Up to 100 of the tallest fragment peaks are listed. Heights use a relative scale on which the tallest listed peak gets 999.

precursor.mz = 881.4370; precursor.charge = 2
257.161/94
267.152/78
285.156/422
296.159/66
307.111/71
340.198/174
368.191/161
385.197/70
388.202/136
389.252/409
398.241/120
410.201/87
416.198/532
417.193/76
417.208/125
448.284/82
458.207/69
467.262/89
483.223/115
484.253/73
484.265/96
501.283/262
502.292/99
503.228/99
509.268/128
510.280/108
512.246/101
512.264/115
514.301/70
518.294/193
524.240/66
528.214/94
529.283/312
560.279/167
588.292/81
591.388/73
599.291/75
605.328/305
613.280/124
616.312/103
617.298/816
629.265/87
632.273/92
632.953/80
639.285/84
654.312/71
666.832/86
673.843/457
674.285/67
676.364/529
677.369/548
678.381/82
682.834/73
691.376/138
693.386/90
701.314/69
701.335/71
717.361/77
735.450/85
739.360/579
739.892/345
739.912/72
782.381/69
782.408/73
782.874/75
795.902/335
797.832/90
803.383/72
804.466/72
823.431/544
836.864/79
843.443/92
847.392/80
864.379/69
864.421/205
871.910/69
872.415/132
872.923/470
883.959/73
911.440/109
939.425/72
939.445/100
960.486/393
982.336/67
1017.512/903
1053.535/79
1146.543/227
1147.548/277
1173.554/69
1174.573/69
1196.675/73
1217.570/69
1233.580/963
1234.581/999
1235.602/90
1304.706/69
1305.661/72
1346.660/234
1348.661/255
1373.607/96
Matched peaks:
389.25: y3
518.29: y4
605.33: y5
676.36: y6
823.43: y7
960.49: y8
1017.51: y9
509.27: y9^2
1146.54: y10
1233.58: y11
617.30: y11^2
1346.66: y12
673.84: y12^2
739.36: y13^2
795.90: y14^2
285.16: b3
416.20: b4
529.28: b5
616.31: b6
939.43: b9
1373.61: b13
588.29: y5-NH3
599.29: b6-NH3
257.16: a3
388.20: a4
501.28: a5
911.44: a9
872.92: precursor-NH3^2
1147.55: y10 isotope
1234.58: y11 isotope
Putative peptide: GNLMISEGHFASETIR
Conf.: 99%
Next best: none found
Precursor mass error: +4.5 ppm
Matched intensity: 61%
Bonds covered: 12 of 15
Protein match: Spectrin alpha chain, non-erythrocytic 1 (SPTAN1, Q13813)
Taxon: Homo sapiens
Peptide ends: one end was not made by the enzyme
Order not shown by the fragments: G1-N2, T14-R16

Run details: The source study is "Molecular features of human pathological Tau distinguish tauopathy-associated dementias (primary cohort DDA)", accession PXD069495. Organism(s): Homo sapiens. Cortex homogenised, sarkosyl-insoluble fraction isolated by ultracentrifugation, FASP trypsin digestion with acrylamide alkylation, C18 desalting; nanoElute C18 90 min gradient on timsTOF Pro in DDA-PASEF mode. Recorded for this sample: material: cerebral cortex; clinical group: Alzheimer disease; extract: sarkosyl-insoluble fraction. The proteins underwent trypsin digestion. Mass spectrometer: timsTOF Pro.